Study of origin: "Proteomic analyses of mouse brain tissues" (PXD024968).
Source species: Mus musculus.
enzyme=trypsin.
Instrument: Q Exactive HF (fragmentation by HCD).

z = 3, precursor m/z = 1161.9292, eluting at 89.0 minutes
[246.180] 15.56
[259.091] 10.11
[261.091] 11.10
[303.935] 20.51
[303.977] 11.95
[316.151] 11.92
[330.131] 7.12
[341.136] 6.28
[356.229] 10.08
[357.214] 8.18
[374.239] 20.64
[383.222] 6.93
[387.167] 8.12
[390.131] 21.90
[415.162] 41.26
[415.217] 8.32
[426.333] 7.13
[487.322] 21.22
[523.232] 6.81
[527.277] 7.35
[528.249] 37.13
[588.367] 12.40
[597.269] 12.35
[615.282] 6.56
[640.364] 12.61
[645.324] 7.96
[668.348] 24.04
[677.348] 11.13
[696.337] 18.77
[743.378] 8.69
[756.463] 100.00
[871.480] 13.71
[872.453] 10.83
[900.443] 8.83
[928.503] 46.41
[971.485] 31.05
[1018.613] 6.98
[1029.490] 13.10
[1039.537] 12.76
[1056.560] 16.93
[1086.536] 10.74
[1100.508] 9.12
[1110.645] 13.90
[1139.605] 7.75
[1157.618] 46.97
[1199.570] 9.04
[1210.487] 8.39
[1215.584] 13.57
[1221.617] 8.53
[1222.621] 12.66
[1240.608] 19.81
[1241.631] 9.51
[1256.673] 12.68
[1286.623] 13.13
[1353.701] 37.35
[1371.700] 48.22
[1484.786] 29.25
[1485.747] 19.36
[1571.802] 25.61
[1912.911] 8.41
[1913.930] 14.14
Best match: C(pyrocam)SALLSVKEPATIMEEAVSIDVTQGDPATLQVK [70%] / something unlisted [30%]
Precursor neutral mass: 3482.766 Da
Fragment assignments:
246.180 y2+ +VK
374.239 y3+ +Q
487.322 y4+ +L
588.367 y5+ +T
756.463 y7+ +PA
871.480 y8+ +D
928.503 y9+ +G
1056.560 y10+ +Q
1157.618 y11+ +T
1256.673 y12+ +V
1371.700 y13+ +D
1484.786 y14+ +I
1571.802 y15+ +S
415.162 b4+
528.249 b5+ +L
615.282 b6+ +S
971.485 b9+ +VKE
1240.608 b12+ +PAT
1353.701 b13+ +I
677.348 b13++
1912.911 b18+
356.229 y3-H2O+
357.214 y3-NH3+
1039.537 y10-NH3+
1139.605 y11-H2O+
597.269 b6-H2O+
696.337 b7-H2O+
1222.621 b12-H2O+
668.348 b13-H2O++
387.167 a4+
259.091 internal EE
261.091 internal ME
390.131 internal MEE
415.217 internal VSID
1913.930 b18+ isotope